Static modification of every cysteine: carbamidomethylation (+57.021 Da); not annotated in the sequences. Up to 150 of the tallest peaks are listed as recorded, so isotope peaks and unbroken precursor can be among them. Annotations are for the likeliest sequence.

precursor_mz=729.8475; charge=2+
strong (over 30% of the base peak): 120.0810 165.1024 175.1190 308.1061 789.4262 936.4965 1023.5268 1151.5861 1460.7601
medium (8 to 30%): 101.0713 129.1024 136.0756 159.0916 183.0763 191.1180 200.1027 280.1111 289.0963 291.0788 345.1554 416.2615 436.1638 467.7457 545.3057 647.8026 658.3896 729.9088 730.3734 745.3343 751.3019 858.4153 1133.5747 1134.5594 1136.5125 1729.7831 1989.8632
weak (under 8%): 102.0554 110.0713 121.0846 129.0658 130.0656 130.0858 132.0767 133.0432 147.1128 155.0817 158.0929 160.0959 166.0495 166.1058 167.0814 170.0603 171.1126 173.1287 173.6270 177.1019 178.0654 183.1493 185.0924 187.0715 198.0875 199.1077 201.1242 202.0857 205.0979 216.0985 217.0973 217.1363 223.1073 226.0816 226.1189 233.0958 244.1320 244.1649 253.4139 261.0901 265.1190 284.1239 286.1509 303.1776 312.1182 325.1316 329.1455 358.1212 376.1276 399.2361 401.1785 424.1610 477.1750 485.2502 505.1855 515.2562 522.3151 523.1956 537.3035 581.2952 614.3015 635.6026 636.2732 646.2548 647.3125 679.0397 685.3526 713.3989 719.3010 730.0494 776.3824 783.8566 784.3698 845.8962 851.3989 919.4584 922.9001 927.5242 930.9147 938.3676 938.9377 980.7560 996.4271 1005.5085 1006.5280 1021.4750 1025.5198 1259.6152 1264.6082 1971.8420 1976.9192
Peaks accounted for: 101.0713 [immonium Q] | 102.0554 [immonium E] | 120.0810 [immonium F] | 121.0846 [immonium F isotope] | 133.0432 [immonium C(cam)] | 158.0929 [y1-17] | 175.1190 [y1] | 198.0875 [internal QS-18] | 216.0985 [internal QS] | 280.1111 [a2] | 286.1509 [y2-17] | 289.0963 [internal CQ] | 303.1776 [y2] | 308.1061 [b2] | 376.1276 [internal CQS] | 399.2361 [y3-17] | 416.2615 [y3] | 436.1638 [b3] | 505.1855 [b4-18] | 523.1956 [b4] | 545.3057 [y4] | 647.3125 [y10-18^2] | 647.8026 [y10-17^2] | 658.3896 [y5] | 789.4262 [y6] | 936.4965 [y7] | 1005.5085 [y8-18] | 1023.5268 [y8] | 1133.5747 [y9-18] | 1134.5594 [y9-17] | 1151.5861 [y9]
Ranked matches:
1) FCQSFMLELQR: confident, 99%
Modified residues: only the fixed ones | Theoretical neutral mass: 1457.6795 Da | Error: +0.6 ppm | Bonds covered: 9 of 10 | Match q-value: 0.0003 | Order not shown by the fragments: F1-C2

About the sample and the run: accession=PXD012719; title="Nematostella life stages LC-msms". The sample was prepared from Nematostella vectensis. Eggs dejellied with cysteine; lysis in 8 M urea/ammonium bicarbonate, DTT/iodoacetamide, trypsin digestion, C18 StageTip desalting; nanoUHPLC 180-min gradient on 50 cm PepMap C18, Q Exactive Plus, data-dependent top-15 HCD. Proteolysis: trypsin. Note that fragments of known charge are reported as if singly charged.